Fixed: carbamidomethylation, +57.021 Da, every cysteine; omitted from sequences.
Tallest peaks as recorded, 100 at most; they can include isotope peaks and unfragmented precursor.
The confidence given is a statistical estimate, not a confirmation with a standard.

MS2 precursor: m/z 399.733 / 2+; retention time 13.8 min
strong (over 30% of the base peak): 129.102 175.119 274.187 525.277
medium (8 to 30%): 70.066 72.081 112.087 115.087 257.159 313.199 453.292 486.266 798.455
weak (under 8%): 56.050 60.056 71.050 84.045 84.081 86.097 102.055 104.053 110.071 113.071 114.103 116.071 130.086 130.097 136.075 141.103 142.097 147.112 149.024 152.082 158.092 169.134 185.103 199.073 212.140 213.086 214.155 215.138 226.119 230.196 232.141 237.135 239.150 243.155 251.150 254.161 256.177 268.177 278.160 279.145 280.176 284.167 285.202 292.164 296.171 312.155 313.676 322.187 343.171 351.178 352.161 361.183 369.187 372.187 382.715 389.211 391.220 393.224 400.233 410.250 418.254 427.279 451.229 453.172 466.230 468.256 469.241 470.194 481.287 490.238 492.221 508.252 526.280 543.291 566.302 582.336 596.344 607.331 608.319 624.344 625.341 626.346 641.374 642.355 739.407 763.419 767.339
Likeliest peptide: GVRPDVR
Estimated probability: 0.99
PTMs: none
Elemental formula: C33H59N13O10
Theoretical neutral mass: 797.4508 Da
Share of listed intensity explained: 77%
Bonds covered: 4 of 6
Organism: Schistosoma mansoni
Order not fixed by the main ion series: G1-R3
Matched peaks: y1 +R (175.119); y2 +V (274.187); y3 +D (389.211); y4 +P (486.266); b3 +GVR (313.199); b4 +P (410.250); b5 +D (525.277); b6 +V (624.344); y1-NH3 (158.092); y2-H2O (256.177); y2-NH3 (257.159); y3-NH3 (372.187); y4-H2O (468.256); y4-NH3 (469.241); y5-NH3 (625.341); b3-NH3 (296.171); b4-NH3 (393.224); b5-NH3 (508.252); a2 (129.102); a3 (285.202); precursor-NH3²⁺ (391.220); precursor (798.455); int(PD) (213.086); int(RP) (254.161); int(PDV) (312.155); int(RPD) (369.187); imm P (70.066); imm V (72.081); imm R-NH3 (112.087); b5 13C (526.280); y5-NH3 13C (626.346)

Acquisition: The sample material stems from Schistosoma mansoni. The sample: material: male head; time: adult, 45 days after mouse infection; sex: male. The proteins had been digested by trypsin.